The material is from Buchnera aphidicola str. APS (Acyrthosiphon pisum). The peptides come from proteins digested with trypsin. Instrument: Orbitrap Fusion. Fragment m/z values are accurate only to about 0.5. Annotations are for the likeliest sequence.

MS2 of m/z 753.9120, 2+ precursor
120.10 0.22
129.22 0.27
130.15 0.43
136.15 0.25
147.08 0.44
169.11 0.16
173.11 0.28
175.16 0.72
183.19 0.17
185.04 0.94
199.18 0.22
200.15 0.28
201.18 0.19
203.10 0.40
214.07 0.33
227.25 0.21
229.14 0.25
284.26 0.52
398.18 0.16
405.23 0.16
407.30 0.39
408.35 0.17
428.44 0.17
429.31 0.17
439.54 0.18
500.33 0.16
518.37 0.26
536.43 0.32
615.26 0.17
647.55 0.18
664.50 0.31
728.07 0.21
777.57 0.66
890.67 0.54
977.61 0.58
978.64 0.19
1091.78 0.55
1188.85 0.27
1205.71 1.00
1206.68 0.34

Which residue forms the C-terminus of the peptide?
Lysine [K].

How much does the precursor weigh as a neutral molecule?
That works out to 1505.809 Da: (m/z − 1.00728) × 2.

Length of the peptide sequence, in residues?
13 residues long.

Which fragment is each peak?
[(1205.71, "y10"), (185.04, "b2-H2O"), (175.16, "a2"), (777.57, "y6"), (977.61, "y8"), (1091.78, "y9"), (890.67, "y7"), (284.26, "b3-H2O"), (147.08, "y1"), (203.10, "b2"), (407.30, "y3"), (1206.68, "y10 isotope"), (536.43, "y4"), (664.50, "y5"), (129.22, "y1-H2O"), (1188.85, "y10-NH3"), (518.37, "y4-H2O"), (120.10, "imm F"), (978.64, "y8 isotope"), (647.55, "y5-NH3"), (398.18, "b4-H2O")]

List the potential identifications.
{"TTVNNSLLQEFIK": "99%"}